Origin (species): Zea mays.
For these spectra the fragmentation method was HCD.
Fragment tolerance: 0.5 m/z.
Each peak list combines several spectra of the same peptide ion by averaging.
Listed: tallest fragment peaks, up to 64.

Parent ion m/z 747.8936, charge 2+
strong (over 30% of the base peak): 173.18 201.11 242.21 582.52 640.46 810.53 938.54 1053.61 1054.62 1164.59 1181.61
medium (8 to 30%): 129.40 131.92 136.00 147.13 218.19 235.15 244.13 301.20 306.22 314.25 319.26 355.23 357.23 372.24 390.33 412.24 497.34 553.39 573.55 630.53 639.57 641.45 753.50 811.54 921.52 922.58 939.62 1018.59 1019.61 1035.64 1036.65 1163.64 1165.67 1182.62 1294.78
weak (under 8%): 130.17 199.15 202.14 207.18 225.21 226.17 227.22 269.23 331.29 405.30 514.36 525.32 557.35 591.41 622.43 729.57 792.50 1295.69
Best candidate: SLLQDQGISYATAK 0.99
PTMs: none; Elemental formula: C65H107N17O23; Calculated monoisotopic mass: 1493.7726 Da; Bond coverage: 12 of 13
Assigned peaks: 147.13 = y1, 218.19 = y2, 319.26 = y3, 390.33 = y4, 553.39 = y5, 640.46 = y6, 753.50 = y7, 810.53 = y8, 938.54 = y9, 1053.61 = y10, 1181.61 = y11, 591.41 = y11++, 1294.78 = y12, 201.11 = b2, 314.25 = b3, 557.35 = b5, 301.20 = y3-H2O, 372.24 = y4-H2O, 622.43 = y6-H2O, 792.50 = y8-H2O, 921.52 = y9-NH3, 1035.64 = y10-H2O, 1163.64 = y11-H2O, 1164.59 = y11-NH3, 582.52 = y11-H2O++, 173.18 = a2, 136.00 = Imm-Y, 641.45 = y6 isotope, 811.54 = y8 isotope, 922.58 = y9-NH3 isotope, 939.62 = y9 isotope, 1054.62 = y10 isotope, 1165.67 = y11-NH3 isotope, 1182.62 = y11 isotope, 1295.69 = y12 isotope